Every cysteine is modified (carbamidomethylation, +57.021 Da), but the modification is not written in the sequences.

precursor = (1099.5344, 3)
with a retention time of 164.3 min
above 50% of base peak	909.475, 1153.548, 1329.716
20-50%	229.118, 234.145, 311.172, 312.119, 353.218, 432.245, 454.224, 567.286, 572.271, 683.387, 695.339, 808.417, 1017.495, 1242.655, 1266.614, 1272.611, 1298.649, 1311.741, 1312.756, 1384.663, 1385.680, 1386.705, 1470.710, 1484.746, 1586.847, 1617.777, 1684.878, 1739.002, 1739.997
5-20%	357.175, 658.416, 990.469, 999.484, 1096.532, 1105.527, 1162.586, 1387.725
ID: DIQNTQCLLNVEHLSAGCPHVTLQFADSK as its M+1 isotope, 0.85; alternatively another sequence or form, 0.15
Modified residues: only the fixed ones
Theoretical neutral mass: 3294.5761 Da
Source protein: Staphylococcal nuclease domain-containing protein 1 (SND1, Q7KZF4)
Organism: Homo sapiens
Residues whose order the peaks leave open: D1-I2, N4-T5, C7-L9, N10-L14, S15-C18, P19-V21, F25-D27, S28-K29
Annotation: y2+ at 234.145 | y5+ at 567.286 | y6+ at 695.339 | y7+ at 808.417 | y8+ at 909.475 | y11+ at 1242.655 | y15+ at 1617.777 | y20++ at 1105.527 | y23++ at 1298.649 | b2+ at 229.118 | b3+ at 357.175 | b5+ at 572.271 | y12-H2O+ at 1384.663 | y12-NH3+ at 1385.680 | y18-NH3++ at 990.469 | y20-H2O++ at 1096.532 | y21-NH3++ at 1153.548

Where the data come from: The sample is from Homo sapiens. Recorded for this sample: material: colon mucosa biopsy; clinical group: rheumatoid arthritis, gastrointestinal healthy; method: label-free LC-MS/MS, Q Exactive Plus, positive DDA. The protein sample was treated with trypsin for digestion. Fragmentation mode: HCD.